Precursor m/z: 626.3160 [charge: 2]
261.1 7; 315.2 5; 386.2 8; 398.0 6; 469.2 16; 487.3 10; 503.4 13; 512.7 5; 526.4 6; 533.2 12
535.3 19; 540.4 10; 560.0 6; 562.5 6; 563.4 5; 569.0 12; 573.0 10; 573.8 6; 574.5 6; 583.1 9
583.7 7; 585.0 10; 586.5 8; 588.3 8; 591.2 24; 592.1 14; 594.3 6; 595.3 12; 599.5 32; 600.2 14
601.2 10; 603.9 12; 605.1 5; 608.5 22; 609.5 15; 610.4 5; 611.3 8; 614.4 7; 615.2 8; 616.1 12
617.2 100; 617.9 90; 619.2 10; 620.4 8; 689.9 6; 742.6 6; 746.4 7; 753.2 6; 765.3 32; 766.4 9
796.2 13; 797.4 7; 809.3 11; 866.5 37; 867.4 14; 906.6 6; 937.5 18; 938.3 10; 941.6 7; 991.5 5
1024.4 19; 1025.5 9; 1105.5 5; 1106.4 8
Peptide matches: {"GGLSATFDELNK": "99%"}
Modified residues: none
Chemical formula: C54H86N14O20
Theoretical neutral mass: 1250.6143 Da
Precursor error: +2.5 ppm
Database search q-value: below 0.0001
Taxon: Eubacterium limosum
Order taken from the database: G1-L3, F7-D8, E9-L10
Peak labels:
261.1 7 [y2]; 315.2 5 [b4]; 386.2 8 [b5]; 398.0 6 [unassigned]; 469.2 16 [b6-H2O or y8^2+]; 487.3 10 [b6]; 503.4 13 [y4]; 512.7 5 [y9^2+]; 526.4 6 [unassigned]; 533.2 12 [unassigned]
535.3 19 [unassigned]; 540.4 10 [unassigned]; 560.0 6 [unassigned]; 562.5 6 [unassigned]; 563.4 5 [unassigned]; 569.0 12 [unassigned]; 573.0 10 [unassigned]; 573.8 6 [unassigned]; 574.5 6 [unassigned]; 583.1 9 [unassigned]
583.7 7 [unassigned]; 585.0 10 [unassigned]; 586.5 8 [unassigned]; 588.3 8 [unassigned]; 591.2 24 [unassigned]; 592.1 14 [unassigned]; 594.3 6 [unassigned]; 595.3 12 [unassigned]; 599.5 32 [unassigned]; 600.2 14 [unassigned]
601.2 10 [unassigned]; 603.9 12 [unassigned]; 605.1 5 [unassigned]; 608.5 22 [unassigned]; 609.5 15 [unassigned]; 610.4 5 [unassigned]; 611.3 8 [unassigned]; 614.4 7 [unassigned]; 615.2 8 [unassigned]; 616.1 12 [b7-H2O]
617.2 100 [parent-H2O^2+]; 617.9 90 [unassigned]; 619.2 10 [unassigned]; 620.4 8 [unassigned]; 689.9 6 [unassigned]; 742.6 6 [unassigned]; 746.4 7 [unassigned]; 753.2 6 [unassigned]; 765.3 32 [y6]; 766.4 9 [y6 isotope]
796.2 13 [unassigned]; 797.4 7 [unassigned]; 809.3 11 [unassigned]; 866.5 37 [y7]; 867.4 14 [y7 isotope]; 906.6 6 [unassigned]; 937.5 18 [y8]; 938.3 10 [y8 isotope]; 941.6 7 [unassigned]; 991.5 5 [b10]
1024.4 19 [y9]; 1025.5 9 [y9 isotope]; 1105.5 5 [b11]; 1106.4 8 [unassigned]

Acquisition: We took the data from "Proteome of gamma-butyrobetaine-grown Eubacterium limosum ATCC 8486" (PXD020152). Biological source: Eubacterium limosum. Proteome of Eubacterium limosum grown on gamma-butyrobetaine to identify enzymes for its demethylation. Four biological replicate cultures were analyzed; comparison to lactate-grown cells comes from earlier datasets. Experimental condition: strain: ATCC 8486; genome: CP019962.1; material: cells; treatment: gamma-butyrobetaine as growth substrate; dose: 50 mM; medium: defined anaerobic low salt medium. Proteins were cut into peptides with trypsin. Measured on Orbitrap Fusion. Fragment m/z values are accurate only to about 0.5.